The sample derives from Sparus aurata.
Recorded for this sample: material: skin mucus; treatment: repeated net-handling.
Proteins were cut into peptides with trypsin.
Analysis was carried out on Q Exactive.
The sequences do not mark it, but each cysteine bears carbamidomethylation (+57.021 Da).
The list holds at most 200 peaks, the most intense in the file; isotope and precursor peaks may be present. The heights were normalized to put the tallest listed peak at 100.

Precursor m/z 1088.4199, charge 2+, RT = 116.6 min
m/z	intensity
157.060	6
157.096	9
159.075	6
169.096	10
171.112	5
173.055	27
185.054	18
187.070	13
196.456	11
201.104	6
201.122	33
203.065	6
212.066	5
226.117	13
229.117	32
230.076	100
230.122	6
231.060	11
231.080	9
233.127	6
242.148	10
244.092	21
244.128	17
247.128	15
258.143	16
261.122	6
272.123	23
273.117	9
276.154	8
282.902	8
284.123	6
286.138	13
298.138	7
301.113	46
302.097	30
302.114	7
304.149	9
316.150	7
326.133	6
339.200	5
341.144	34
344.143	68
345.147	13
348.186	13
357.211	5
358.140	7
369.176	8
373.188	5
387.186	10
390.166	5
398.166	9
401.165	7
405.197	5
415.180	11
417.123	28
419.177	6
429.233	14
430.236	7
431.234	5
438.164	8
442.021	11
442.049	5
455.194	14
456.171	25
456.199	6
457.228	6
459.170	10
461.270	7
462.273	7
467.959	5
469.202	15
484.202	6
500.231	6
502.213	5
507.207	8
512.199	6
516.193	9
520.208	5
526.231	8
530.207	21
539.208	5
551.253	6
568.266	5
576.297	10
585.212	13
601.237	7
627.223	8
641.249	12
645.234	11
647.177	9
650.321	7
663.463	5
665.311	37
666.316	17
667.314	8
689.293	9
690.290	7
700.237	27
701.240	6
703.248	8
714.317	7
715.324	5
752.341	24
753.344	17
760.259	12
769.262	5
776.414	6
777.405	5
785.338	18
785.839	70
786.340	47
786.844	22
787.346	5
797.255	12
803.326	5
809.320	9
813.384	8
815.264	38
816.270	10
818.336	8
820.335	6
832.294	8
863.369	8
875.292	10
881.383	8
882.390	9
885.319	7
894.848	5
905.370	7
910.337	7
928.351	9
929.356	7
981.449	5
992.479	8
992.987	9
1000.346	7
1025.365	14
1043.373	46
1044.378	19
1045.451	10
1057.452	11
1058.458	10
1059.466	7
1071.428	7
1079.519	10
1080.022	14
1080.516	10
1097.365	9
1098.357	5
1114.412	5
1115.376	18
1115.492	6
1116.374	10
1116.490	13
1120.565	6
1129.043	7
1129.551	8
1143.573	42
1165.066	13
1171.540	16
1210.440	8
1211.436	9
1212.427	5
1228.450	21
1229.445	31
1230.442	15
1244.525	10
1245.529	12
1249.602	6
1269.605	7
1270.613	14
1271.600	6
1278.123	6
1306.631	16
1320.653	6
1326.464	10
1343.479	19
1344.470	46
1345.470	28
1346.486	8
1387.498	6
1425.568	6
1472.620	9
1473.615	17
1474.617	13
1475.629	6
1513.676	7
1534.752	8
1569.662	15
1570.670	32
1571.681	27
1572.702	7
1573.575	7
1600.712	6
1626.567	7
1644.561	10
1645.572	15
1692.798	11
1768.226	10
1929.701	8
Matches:
- DGGAPAGDDEDDLDADDLDGVE (near certain, 99%)
Mods: none
Monoisotopic mass: 2174.8247 Da
Precursor error: +0.2 ppm
Share of listed intensity explained: 30%
Bonds covered: 15 of 21
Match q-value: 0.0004
Protein match: Protein disulfide-isomerase (P4HB, A0A671TLY7)
Protein positions: 474-495
Measured neutral mass: 2174.825 Da
Order not fixed by the main ion series: D1-G2, G7-D8, D9-E10, A15-D17, V21-E22
Peak labels: 173.06 is b2; 212.07 is b3-H2O; 226.12 is internal GAP; 229.12 is y2-H2O; 230.08 is b3; 230.12 is y2-H2O isotope; 231.08 is b3 isotope; 244.09 is internal AGD; 247.13 is y2; 272.12 is internal DGV; 273.12 is a4; 286.14 is y3-H2O; 301.11 is b4; 302.10 is internal DAD; 302.11 is b4 isotope; 304.15 is y3; 341.14 is internal PAGD; 344.14 is internal DDL; 345.15 is internal DDL isotope; 398.17 is b5; 401.17 is y4-H2O; 415.18 is internal DLDA; 417.12 is internal GDDE; 419.18 is y4; 456.17 is internal PAGDD; 459.17 is internal DDLD; 469.20 is b6; 585.21 is internal PAGDDE; 641.25 is b8; 885.32 is b10; 1000.35 is b11; 1097.37 is b12-H2O; 1115.38 is b12; 1116.37 is b12 isotope; 1210.44 is b13-H2O; 1211.44 is b13-H2O isotope; 1228.45 is b13; 1343.48 is b14; 1626.57 is b17-H2O; 1644.56 is b17; 1645.57 is b17 isotope; 1929.70 is b20